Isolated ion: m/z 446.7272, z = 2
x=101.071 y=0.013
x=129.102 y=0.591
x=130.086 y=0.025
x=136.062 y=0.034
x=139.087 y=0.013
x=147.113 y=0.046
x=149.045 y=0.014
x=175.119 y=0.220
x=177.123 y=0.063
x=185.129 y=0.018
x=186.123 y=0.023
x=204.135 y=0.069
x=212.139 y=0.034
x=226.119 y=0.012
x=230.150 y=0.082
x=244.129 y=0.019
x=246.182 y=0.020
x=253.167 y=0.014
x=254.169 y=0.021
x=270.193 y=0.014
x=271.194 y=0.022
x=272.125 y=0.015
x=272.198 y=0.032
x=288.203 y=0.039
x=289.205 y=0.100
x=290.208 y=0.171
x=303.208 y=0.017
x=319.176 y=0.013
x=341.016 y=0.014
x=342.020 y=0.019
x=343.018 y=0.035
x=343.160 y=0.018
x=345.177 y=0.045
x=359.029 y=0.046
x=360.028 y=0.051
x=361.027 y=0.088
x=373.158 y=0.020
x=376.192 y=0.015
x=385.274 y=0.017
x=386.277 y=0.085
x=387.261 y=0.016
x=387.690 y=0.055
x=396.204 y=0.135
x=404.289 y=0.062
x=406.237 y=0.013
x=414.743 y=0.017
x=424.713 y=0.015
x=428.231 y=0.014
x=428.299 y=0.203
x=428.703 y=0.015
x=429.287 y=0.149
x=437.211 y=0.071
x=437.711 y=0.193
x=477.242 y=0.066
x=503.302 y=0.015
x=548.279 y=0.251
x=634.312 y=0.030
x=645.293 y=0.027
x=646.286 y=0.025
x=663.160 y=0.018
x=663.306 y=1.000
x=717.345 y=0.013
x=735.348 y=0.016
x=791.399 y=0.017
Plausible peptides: {"TKDATNSR": "99%"}
Mass error: -1.3 ppm
Backbone bonds with an ion: 6 of 7
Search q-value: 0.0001
Source protein: histidine kinase (Amuc_1727, B2UMI9)
Location: 497-504
Protein's organism: Akkermansia muciniphila
Precursor neutral mass: 891.440 Da
Residues whose order the peaks leave open: N6-S7
Peak labels: y6 663.306, y5 548.279, y1 175.119, y7^2 396.204, b2 230.150, y4 477.242, y7-NH3^2 387.690, b3 345.177, b2-H2O 212.139, y6-H2O 645.293, int KD 244.129, y7 791.399, y3 376.192

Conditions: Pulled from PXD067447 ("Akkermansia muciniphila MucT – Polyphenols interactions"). Sample source (organism): Akkermansia muciniphila ATCC BAA-835. Experimental condition: strain: MucT (ATCC BAA-835); material: cells; medium: basal medium; treatment: vehicle control; time: 12 h. The digesting enzyme was trypsin. The instrument was Orbitrap Exploris 480, and the fragmentation method was HCD.